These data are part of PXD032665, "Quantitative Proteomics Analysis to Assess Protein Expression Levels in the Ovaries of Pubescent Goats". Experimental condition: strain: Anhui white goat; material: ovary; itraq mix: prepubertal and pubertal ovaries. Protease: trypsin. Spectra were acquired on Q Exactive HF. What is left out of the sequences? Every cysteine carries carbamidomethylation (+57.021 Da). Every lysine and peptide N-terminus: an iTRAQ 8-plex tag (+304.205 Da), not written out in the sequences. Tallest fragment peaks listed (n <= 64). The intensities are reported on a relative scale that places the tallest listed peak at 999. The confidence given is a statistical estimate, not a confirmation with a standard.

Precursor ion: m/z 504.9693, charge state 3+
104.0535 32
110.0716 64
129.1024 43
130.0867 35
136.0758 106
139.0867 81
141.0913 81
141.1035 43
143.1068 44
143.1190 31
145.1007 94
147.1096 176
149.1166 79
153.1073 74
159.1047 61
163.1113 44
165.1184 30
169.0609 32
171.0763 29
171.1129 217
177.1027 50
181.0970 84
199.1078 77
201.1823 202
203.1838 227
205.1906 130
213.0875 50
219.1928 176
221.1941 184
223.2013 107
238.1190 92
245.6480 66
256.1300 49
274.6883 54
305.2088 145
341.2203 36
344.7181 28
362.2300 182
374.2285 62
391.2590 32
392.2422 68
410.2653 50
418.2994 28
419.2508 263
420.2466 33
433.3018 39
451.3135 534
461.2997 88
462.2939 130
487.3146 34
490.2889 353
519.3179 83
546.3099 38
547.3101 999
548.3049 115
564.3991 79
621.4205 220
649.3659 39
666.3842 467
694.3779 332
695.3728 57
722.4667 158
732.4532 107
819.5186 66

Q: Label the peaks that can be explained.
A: y1 +K at 451.31; y2 +L at 564.40; y3 +G at 621.42; y4 +T at 722.47; y5 +P at 819.52; y5++ at 410.27; b1 +G at 362.23; b2 +G at 419.25; b3 +A at 490.29; b4 +G at 547.31; b5 +F at 694.38; y1-H2O at 433.30; a2 at 391.26; a3 at 462.29; a4 at 519.32; a5 at 666.38; int(GL) at 171.11; int(PT-H2O) at 181.10; int(PT) at 199.11; tag ion at 305.21

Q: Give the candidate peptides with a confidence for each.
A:
* GGAGFPTGLK | 0.99

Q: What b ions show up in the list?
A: b1, b2, b3, b4 and b5.